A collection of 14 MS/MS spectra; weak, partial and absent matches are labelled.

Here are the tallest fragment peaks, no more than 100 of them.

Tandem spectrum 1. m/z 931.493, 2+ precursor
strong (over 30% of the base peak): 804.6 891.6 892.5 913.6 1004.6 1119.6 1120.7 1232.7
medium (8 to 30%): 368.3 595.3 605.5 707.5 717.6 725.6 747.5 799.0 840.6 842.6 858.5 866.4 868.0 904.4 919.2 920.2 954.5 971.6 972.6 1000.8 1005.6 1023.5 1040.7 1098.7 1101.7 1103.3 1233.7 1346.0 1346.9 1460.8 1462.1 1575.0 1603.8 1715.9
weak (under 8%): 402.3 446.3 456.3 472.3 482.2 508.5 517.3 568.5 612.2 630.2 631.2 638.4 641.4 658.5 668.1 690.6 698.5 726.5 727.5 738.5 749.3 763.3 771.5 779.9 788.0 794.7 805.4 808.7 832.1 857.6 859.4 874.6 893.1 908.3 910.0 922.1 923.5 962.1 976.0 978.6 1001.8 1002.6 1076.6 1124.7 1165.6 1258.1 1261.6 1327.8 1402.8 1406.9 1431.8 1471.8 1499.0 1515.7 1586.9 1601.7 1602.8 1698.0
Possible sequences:
1) LSSNDLLDLSSETNILK | 99%
Mods: none
Calculated mass: 1860.9680 Da
Share of listed intensity explained: 56%
Cleavages seen: 11 of 16
Neutral mass: 1860.971 Da
Ion assignments: 402.3 [b_4], 446.3 [y_8(2+)], 517.3 [b_5], 630.2 [b_6], 717.6 [y_6], 725.6 [b_7-H2O], 788.0 [y_14(2+)], 804.6 [y_7], 840.6 [b_8-H2O], 858.5 [b_8], 859.4 [b_8 isotope], 874.6 [y_8-NH3], 891.6 [y_8], 892.5 [y_8 isotope], 954.5 [b_9-NH3], 971.6 [b_9], 1004.6 [y_9], 1005.6 [y_9 isotope], 1040.7 [b_10-H2O], 1101.7 [y_10-H2O], 1119.6 [y_10], 1120.7 [y_10 isotope], 1232.7 [y_11], 1233.7 [y_11 isotope], 1327.8 [y_12-H2O], 1346.0 [y_12], 1346.9 [y_12 isotope], 1460.8 [y_13], 1471.8 [b_14-H2O], 1575.0 [y_14], 1602.8 [b_15], 1698.0 [b_16-H2O], 1715.9 [b_16]

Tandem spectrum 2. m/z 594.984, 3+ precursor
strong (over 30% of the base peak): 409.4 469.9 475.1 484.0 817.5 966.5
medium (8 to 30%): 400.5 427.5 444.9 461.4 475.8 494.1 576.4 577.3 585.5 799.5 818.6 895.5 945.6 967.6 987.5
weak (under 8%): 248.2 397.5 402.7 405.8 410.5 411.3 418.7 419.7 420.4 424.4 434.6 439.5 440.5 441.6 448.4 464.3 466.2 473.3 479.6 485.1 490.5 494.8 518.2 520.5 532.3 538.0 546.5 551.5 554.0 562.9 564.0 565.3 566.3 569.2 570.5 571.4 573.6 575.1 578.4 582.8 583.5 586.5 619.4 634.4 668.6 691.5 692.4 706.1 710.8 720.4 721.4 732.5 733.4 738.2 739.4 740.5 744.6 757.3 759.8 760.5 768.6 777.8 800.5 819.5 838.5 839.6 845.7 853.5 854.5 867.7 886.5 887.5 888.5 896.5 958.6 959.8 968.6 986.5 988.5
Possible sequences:
1) VLHNGLGFGAPTEIETK | 99%
Mods: none
Calculated mass: 1781.9312 Da
Share of listed intensity explained: 47%
Cleavages seen: 9 of 16
Neutral mass: 1781.930 Da
Ion assignments: 248.2 [y_2], 409.4 [y_7(2+)], 444.9 [y_8(2+)], 464.3 [b_4], 484.0 [b_10(2+)], 619.4 [y_5], 634.4 [b_6], 691.5 [b_7], 720.4 [y_6], 721.4 [y_6 isotope], 799.5 [y_7-H2O], 800.5 [y_7-H2O isotope], 817.5 [y_7], 818.6 [y_7 isotope], 838.5 [b_8], 839.6 [b_8 isotope], 888.5 [y_8], 895.5 [b_9], 896.5 [b_9 isotope], 945.6 [y_9], 966.5 [b_10], 967.6 [b_10 isotope]

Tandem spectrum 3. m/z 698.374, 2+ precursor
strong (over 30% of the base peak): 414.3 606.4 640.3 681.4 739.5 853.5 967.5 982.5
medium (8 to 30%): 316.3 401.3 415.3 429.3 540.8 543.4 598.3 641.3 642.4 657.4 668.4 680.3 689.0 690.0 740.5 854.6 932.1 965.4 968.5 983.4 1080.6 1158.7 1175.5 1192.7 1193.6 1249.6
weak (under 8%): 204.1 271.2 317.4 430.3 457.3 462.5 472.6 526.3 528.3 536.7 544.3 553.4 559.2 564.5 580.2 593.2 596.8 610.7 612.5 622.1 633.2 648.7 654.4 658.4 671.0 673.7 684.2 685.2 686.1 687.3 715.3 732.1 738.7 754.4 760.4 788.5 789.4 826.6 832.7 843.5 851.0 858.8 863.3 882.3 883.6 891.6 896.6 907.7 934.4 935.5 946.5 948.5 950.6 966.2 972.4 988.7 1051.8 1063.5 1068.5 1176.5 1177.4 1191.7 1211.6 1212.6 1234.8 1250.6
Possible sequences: no reliable match
Neutral mass: 1394.733 Da

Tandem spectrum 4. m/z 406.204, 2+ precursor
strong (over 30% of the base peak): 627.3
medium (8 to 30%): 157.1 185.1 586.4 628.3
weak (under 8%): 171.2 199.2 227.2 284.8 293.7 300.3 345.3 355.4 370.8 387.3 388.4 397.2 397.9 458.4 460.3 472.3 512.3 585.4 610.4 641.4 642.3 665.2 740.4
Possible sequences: no confident match
Neutral mass: 810.393 Da

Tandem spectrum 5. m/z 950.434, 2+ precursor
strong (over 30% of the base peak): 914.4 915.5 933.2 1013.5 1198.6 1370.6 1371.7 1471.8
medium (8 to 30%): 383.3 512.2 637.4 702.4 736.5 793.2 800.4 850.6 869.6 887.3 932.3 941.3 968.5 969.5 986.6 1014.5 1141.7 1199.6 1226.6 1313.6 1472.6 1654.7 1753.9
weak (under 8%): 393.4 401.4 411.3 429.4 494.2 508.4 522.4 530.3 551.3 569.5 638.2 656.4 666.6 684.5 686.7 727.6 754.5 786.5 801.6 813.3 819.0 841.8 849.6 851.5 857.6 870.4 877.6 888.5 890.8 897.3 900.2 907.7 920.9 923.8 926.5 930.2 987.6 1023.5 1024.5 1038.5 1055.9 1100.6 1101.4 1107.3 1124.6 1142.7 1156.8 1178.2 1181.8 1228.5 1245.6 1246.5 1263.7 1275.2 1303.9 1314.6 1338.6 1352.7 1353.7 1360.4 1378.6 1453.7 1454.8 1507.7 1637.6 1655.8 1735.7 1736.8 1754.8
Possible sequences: no reliable match
Neutral mass: 1898.853 Da

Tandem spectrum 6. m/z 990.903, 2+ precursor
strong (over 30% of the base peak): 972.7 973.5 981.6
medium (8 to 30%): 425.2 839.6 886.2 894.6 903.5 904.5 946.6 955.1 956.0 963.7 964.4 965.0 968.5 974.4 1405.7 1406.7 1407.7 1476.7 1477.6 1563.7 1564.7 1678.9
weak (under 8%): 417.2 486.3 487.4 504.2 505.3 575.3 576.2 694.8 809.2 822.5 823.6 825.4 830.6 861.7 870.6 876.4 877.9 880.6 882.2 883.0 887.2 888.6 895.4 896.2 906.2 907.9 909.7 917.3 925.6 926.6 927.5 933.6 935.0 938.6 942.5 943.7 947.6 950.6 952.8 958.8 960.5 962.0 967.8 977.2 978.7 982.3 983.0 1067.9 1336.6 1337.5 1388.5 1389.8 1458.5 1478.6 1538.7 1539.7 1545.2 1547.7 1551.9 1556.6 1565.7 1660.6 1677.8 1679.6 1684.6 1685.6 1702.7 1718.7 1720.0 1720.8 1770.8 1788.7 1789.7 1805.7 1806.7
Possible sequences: unidentified
Neutral mass: 1979.791 Da

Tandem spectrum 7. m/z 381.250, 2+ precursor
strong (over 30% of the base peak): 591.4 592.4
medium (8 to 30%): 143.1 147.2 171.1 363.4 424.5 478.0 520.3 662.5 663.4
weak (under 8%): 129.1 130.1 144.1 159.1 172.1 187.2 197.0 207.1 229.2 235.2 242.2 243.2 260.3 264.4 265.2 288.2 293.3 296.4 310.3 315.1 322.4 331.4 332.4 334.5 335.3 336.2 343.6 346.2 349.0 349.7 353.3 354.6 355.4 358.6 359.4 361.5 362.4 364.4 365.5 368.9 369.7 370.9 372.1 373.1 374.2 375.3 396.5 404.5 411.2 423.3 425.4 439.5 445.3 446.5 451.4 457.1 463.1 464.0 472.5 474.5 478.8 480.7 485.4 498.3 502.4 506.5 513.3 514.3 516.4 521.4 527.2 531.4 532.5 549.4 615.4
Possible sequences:
1) VAAFILK | 90%
Mods: none
Calculated mass: 760.4847 Da
Share of listed intensity explained: 55%
Cleavages seen: 4 of 6
Neutral mass: 760.485 Da
Ion assignments: 130.1 [y_1-NH3], 143.1 [a_2], 147.2 [y_1], 171.1 [b_2], 520.3 [y_4], 521.4 [y_4 isotope], 591.4 [y_5], 592.4 [y_5 isotope], 615.4 [b_6], 662.5 [y_6], 663.4 [y_6 isotope]

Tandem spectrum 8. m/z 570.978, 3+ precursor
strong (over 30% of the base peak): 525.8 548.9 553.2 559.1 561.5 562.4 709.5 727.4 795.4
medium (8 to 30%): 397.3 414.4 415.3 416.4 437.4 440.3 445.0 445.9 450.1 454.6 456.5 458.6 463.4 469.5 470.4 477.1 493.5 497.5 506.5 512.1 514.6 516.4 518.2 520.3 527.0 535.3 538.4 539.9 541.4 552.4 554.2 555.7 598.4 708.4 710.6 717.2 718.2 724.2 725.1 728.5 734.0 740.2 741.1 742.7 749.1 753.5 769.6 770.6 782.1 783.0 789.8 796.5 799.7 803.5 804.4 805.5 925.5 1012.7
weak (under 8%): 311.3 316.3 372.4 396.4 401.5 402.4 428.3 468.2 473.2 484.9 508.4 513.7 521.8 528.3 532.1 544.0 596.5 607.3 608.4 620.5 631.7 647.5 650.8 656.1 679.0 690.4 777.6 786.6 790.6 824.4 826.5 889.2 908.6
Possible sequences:
1) INQHPNVISTSPYIK | 85%
2) none of these | 15%
Mods: none
Calculated mass: 1709.9101 Da
Share of listed intensity explained: 21%
Cleavages seen: 8 of 14
Neutral mass: 1709.912 Da
Ion assignments: 520.3 [y_4], 553.2 [b_10(2+)], 561.5 [y_10(2+)], 596.5 [b_11(2+)], 607.3 [y_5], 690.4 [y_6-H2O], 708.4 [y_6], 742.7 [y_13(2+)], 795.4 [y_7], 796.5 [y_7 isotope], 799.7 [y_14(2+)], 803.5 [b_7], 804.4 [b_7 isotope], 908.6 [y_8]

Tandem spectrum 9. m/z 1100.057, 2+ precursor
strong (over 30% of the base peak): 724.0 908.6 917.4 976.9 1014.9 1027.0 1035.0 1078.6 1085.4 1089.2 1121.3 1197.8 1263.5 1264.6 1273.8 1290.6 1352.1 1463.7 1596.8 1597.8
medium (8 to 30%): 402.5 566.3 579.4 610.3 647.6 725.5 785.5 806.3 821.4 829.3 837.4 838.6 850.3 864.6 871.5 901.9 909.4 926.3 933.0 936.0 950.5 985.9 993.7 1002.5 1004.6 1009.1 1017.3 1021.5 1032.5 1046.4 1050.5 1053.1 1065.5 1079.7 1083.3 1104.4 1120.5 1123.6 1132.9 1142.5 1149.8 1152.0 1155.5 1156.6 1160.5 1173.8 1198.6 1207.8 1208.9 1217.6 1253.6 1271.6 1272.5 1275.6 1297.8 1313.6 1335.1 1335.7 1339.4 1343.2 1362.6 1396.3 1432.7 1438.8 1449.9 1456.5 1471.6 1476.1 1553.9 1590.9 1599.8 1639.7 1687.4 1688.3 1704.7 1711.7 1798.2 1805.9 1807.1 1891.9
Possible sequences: unidentified
Neutral mass: 2198.099 Da

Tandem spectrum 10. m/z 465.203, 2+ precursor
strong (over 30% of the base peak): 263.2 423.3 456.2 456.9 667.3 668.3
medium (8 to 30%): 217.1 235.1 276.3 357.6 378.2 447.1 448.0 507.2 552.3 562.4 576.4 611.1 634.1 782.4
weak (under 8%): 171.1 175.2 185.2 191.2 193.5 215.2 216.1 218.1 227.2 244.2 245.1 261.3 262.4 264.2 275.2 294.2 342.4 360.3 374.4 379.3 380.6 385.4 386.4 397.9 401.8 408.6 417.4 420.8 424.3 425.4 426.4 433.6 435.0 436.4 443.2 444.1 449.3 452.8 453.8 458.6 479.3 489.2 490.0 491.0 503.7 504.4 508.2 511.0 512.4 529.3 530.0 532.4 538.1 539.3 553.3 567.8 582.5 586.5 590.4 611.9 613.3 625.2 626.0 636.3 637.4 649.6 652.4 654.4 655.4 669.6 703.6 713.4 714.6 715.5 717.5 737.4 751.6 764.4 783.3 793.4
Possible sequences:
1) FDDEFTR | 95%
Mods: none
Calculated mass: 928.3927 Da
Share of listed intensity explained: 53%
Cleavages seen: 6 of 6
Neutral mass: 928.391 Da
Ion assignments: 175.2 [y_1], 235.1 [a_2], 263.2 [b_2], 276.3 [y_2], 378.2 [b_3], 379.3 [b_3 isotope], 423.3 [y_3], 424.3 [y_3 isotope], 456.2 [parent-H2O(2+)], 489.2 [b_4-H2O], 490.0 [b_4-H2O isotope], 507.2 [b_4], 508.2 [b_4 isotope], 552.3 [y_4], 553.3 [y_4 isotope], 636.3 [b_5-H2O], 667.3 [y_5], 668.3 [y_5 isotope], 737.4 [b_6-H2O], 764.4 [y_6-H2O], 782.4 [y_6], 783.3 [y_6 isotope]

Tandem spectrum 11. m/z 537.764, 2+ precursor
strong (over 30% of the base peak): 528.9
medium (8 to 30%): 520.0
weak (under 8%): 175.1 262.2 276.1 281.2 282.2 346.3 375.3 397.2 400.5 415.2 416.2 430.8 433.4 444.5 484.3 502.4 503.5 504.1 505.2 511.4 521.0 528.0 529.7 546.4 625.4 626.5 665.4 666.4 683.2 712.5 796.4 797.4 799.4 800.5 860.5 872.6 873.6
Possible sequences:
1) QFSSSYLSR | 85%
2) none of these | 15%
Mods: none
Calculated mass: 1073.5142 Da
Share of listed intensity explained: 72%
Cleavages seen: 4 of 8
Neutral mass: 1073.513 Da
Ion assignments: 262.2 [y_2], 375.3 [y_3], 520.0 [b_5-NH3], 521.0 [b_5-NH3 isotope], 528.9 [parent-H2O(2+)], 625.4 [y_5], 626.5 [y_5 isotope], 796.4 [b_7-NH3], 797.4 [b_7-NH3 isotope], 799.4 [y_7], 800.5 [y_7 isotope]

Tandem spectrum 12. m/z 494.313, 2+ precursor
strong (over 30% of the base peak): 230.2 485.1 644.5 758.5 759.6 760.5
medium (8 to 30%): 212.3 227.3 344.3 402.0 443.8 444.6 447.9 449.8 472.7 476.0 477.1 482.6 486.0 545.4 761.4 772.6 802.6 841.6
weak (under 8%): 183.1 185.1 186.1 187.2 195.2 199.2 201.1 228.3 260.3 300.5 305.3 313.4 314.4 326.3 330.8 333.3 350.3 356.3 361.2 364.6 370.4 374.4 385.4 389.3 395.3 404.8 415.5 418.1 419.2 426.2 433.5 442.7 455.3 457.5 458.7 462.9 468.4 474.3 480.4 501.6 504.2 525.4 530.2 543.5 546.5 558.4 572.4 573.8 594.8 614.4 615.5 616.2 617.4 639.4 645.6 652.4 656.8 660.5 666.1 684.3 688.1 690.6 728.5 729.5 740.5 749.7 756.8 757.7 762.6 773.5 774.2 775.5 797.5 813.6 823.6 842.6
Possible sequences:
1) TKNVTALLK | 90%
Mods: none
Calculated mass: 986.6124 Da
Share of listed intensity explained: 48%
Cleavages seen: 7 of 8
Neutral mass: 986.611 Da
Ion assignments: 212.3 [b_2-H2O], 230.2 [b_2], 260.3 [y_2], 326.3 [b_3-H2O], 344.3 [b_3], 443.8 [y_8(2+)], 485.1 [parent-H2O(2+)], 545.4 [y_5], 546.5 [y_5 isotope], 615.5 [b_6], 644.5 [y_6], 645.6 [y_6 isotope], 728.5 [b_7], 758.5 [y_7], 759.6 [y_7 isotope], 823.6 [b_8-H2O], 841.6 [b_8], 842.6 [b_8 isotope]

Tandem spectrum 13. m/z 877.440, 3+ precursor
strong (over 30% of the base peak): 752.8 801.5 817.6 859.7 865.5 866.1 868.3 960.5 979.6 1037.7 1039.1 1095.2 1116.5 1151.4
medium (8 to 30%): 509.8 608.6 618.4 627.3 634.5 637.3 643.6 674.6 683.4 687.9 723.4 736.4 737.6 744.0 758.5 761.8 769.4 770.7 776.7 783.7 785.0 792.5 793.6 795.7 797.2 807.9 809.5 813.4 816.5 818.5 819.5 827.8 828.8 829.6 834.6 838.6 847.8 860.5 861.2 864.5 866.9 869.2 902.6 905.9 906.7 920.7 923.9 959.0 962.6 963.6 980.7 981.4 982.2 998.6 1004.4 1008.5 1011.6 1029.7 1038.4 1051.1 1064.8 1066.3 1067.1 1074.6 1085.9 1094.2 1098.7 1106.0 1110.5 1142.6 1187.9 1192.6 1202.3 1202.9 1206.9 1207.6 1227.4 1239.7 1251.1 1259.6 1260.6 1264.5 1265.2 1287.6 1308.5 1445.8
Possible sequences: unidentified
Neutral mass: 2629.298 Da

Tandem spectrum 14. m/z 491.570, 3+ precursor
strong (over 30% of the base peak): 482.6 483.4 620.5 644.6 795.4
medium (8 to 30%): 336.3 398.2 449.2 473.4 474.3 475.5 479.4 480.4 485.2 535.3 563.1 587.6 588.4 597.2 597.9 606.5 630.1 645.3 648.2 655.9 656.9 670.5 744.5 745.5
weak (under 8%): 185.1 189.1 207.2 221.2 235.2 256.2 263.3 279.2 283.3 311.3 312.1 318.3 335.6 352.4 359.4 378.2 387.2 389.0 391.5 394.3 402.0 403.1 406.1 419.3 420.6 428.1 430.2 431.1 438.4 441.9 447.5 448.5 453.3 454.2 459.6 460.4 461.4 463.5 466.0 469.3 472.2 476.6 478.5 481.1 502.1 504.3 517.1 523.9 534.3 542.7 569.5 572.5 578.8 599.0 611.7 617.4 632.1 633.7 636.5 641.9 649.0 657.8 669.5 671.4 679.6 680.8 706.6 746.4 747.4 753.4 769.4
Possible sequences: unidentified
Neutral mass: 1471.688 Da

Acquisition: The study's record names Bathymodiolus thermophilus and Bathymodiolus azoricus. Experimental condition: material: gill tissue. The enzyme used for digestion was trypsin. MS2 resolution: low (0.5 m/z tolerance).